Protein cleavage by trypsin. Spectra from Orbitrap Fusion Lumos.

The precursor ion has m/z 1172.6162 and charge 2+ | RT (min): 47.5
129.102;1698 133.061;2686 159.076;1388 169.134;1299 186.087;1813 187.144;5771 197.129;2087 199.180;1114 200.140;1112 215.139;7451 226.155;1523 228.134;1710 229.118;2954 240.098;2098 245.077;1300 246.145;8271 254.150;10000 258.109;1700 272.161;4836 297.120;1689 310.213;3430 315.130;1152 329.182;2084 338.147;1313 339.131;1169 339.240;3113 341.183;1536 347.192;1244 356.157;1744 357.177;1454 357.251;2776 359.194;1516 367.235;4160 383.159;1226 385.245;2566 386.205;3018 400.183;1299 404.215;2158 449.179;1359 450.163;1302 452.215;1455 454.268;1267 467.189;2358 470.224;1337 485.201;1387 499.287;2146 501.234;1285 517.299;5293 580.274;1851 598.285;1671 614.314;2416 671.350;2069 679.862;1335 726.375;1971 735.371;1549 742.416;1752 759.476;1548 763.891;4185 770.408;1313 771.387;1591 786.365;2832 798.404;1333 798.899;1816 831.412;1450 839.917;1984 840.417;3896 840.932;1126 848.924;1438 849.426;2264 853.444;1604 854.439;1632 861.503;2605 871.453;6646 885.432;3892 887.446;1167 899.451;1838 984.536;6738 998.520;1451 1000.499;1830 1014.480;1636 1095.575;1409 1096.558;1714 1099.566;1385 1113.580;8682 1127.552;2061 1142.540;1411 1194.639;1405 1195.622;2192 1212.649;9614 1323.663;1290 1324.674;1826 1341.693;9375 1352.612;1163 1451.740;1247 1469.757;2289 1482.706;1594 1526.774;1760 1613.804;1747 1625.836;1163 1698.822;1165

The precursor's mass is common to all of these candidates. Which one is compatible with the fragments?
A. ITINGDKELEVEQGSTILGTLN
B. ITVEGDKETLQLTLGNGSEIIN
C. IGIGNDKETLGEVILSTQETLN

(A)
How many b and y ions match? 19 for A, 3 for B and 4 for C.

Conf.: near certain, 99%
Peak annotations:
- 133.061: y(1)
- 159.076: internal GT
- 186.087: internal QG
- 187.144: a(2)
- 197.129: b(2)-H2O
- 215.139: b(2)
- 228.134: y(2)-H2O
- 229.118: y(2)-NH3
- 240.098: internal EQ-H2O
- 246.145: y(2)
- 254.150: internal LGT-H2O
- 258.109: internal EQ
- 272.161: internal LGT
- 297.120: internal EQG-H2O
- 310.213: b(3)-H2O
- 315.130: internal EQG
- 329.182: y(3)-H2O
- 347.192: y(3)
- 357.177: internal VEQ
- 359.194: internal GSTI
- 385.245: internal TILG
- 386.205: y(4)-H2O
- 400.183: internal INGD
- 404.215: y(4)
- 499.287: b(5)
- 517.299: y(5)
- 614.314: b(6)
- 671.350: b(12)²⁺
- 726.375: b(13)-H2O²⁺
- 742.416: b(7)
- 763.891: b(14)²⁺
- 798.404: b(15)-H2O²⁺
- 798.899: b(15)-NH3²⁺
- 848.924: b(16)-H2O²⁺
- 849.426: b(16)-H2O²⁺ 13C
- 853.444: b(8)-H2O
- 871.453: b(8)
- 984.536: b(9)
- 1000.499: y(19)-NH3²⁺
- 1095.575: b(10)-H2O
- 1096.558: b(10)-NH3
- 1113.580: b(10)
- 1194.639: b(11)-H2O
- 1195.622: b(11)-NH3
- 1212.649: b(11)
- 1324.674: b(12)-NH3
- 1341.693: b(12)
- 1451.740: b(13)-H2O
- 1469.757: b(13)
- 1526.774: b(14)
- 1613.804: b(15)